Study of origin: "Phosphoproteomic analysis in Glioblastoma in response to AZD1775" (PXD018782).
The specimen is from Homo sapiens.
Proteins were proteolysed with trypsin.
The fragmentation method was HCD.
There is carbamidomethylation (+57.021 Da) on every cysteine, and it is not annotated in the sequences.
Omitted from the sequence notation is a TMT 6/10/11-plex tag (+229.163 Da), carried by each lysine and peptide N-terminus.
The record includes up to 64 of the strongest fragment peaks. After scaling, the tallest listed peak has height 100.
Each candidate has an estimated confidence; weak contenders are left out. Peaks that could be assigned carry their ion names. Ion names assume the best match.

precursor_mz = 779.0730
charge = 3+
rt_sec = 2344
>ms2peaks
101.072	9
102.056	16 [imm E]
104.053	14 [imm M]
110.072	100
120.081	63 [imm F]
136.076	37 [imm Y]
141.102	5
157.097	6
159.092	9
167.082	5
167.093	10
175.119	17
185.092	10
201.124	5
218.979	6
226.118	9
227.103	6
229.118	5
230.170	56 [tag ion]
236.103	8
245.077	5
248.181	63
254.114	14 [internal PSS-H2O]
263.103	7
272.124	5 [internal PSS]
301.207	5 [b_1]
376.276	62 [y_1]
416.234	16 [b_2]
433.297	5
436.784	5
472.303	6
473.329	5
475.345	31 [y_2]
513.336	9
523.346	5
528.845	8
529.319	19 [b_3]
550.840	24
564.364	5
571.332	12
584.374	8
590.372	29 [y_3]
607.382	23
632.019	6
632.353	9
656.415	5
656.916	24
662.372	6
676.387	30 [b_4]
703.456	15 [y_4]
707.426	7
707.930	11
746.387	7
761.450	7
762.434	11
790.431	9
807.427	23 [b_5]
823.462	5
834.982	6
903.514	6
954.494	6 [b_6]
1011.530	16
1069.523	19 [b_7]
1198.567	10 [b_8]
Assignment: ADIFMFDEPSSYLDVK
Estimated probability: 99%
Alternative assignments: none close
Modified residues: only the fixed ones | Molecular formula: C102[13C]8H165N19[15N]2O32S | Calculated mass: 2334.1859 Da | Matched intensity: 47% | Bond coverage: 12 of 15 | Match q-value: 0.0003 | Protein: ATP-binding cassette sub-family E member 1 (ABCE1, P61221) | Location: 235-250 | Species: Homo sapiens | Order not fixed by the main ion series: P9-Y12